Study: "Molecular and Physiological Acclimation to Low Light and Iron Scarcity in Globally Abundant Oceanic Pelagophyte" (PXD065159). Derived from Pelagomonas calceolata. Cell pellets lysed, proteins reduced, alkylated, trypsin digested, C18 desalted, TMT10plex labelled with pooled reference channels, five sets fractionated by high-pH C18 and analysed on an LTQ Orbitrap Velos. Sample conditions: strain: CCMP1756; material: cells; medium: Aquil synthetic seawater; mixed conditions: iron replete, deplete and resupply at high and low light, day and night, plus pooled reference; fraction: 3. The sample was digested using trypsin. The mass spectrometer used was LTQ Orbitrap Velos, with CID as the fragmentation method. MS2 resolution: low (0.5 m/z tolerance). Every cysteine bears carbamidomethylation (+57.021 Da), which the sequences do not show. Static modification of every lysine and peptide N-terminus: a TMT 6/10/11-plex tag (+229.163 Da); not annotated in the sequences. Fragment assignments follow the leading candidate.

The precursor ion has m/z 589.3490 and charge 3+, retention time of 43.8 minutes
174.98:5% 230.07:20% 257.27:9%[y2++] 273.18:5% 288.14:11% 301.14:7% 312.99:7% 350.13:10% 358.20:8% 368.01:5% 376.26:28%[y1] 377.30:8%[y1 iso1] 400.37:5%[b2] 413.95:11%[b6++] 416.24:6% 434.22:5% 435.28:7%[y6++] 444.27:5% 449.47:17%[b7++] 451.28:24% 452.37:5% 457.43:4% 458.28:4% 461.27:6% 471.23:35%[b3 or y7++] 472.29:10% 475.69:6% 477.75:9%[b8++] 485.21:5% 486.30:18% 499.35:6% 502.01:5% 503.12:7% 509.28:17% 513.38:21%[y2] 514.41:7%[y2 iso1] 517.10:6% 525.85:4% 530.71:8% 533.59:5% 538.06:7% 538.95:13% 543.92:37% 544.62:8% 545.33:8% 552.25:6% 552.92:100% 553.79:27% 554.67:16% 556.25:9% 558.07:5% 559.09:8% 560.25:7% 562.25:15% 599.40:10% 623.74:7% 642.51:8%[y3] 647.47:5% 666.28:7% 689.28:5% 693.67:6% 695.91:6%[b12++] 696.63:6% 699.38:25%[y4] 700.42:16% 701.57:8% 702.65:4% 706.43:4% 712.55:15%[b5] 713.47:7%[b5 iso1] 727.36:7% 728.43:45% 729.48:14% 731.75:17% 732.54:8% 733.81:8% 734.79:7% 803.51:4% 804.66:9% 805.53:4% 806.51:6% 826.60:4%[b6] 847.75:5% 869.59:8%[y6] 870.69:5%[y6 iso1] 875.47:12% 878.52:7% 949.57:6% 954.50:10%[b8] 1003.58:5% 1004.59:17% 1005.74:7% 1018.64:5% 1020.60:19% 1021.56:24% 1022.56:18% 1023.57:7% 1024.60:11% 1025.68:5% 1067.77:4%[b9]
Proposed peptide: VAAIQNAGLGEHK
Match confidence: 0.90
Chemical formula: C72[13C]8H134N20[15N]2O22; Calculated monoisotopic mass: 1765.0252 Da; Precursor mass error: -0.0 ppm; Share of listed intensity explained: 23%; Cleavages seen: 9 of 12; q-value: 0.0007; Taxon: Pelagomonas calceolata; Measured neutral mass: 1765.025 Da; Residues the ladder does not order: V1-A2, A3-Q5